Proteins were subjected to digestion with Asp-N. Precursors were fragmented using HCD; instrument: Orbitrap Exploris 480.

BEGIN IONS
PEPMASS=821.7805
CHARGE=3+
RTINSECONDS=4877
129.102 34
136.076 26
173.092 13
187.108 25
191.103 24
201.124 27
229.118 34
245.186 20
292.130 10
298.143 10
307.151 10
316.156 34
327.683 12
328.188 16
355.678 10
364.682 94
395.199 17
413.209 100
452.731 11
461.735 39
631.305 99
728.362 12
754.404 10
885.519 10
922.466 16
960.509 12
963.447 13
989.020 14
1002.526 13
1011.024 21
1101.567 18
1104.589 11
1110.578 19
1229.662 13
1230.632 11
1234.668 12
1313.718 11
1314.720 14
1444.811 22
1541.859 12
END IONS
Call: [+42.0106]-TTTERPPPPPLSMSKKETPTLL, probability 90%
PTMs: acetylation on the N-terminus
Elemental formula: C109H183N27O35S
Calculated mass: 2462.3091 Da
Precursor error: +4.3 ppm
Backbone bonds with an ion: 9 of 21
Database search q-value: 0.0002
What each peak is:
int. LS	201.12
y(2)	245.19
b(5)-H2O²⁺	307.15
b(5)²⁺	316.16
b(6)-H2O²⁺	355.68
b(6)²⁺	364.68
b(7)²⁺	413.21
b(8)-H2O²⁺	452.73
b(8)²⁺	461.74
b(5)	631.31
b(6)	728.36
b(8)	922.47
b(17)²⁺	960.51
b(18)²⁺	1011.02
b(20)-NH3²⁺	1101.57
b(11)	1229.66
y(11)	1234.67
y(13)	1444.81
y(14)	1541.86